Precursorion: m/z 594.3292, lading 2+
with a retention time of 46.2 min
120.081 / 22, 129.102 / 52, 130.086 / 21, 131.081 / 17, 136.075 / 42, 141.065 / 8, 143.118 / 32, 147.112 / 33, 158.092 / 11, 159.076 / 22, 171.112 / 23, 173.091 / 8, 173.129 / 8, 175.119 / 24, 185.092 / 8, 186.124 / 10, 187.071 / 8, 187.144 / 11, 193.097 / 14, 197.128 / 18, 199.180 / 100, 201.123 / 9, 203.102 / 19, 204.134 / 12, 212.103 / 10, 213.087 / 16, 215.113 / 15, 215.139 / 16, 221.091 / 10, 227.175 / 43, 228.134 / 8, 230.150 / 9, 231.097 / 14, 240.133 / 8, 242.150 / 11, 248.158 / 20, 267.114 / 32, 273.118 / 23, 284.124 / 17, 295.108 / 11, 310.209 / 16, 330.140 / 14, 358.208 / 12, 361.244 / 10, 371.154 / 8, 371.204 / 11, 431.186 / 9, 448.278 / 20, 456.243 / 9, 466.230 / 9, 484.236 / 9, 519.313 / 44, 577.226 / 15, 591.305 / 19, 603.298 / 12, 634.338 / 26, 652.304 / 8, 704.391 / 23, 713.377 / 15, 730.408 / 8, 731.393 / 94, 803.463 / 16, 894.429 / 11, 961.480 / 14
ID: ILTEPN[Deamidated]ASLTK
P(correct): 99%
PTMs: deamidation on N6 | Error: -0.6 ppm | Explained intensity: 45% | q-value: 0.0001 | Measured neutral mass: 1186.644 Da
Interpreted peaks:
y1	147.112
y2	248.158
y3	361.244
y4	448.278
y5	519.313
y6	634.338
y7	731.393
y9	961.480
b2	227.175
y1-18	129.102
y1-17	130.086
y2-18	230.150
y7-18	713.377
b3-18	310.209
a2	199.180
int. PN[Deamidated]A	284.124
int. PN[Deamidated]AS	371.154
int. PN[Deamidated]ASL	484.236

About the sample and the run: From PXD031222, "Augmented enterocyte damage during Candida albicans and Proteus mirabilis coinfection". Species in the dataset: Candida albicans and Proteus mirabilis HI4320. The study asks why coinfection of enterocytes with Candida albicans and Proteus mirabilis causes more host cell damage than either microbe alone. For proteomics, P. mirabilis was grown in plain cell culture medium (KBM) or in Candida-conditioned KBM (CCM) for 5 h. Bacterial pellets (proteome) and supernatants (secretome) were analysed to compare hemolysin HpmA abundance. Proteins were subjected to digestion with trypsin. Instrument for these spectra: Q Exactive HF.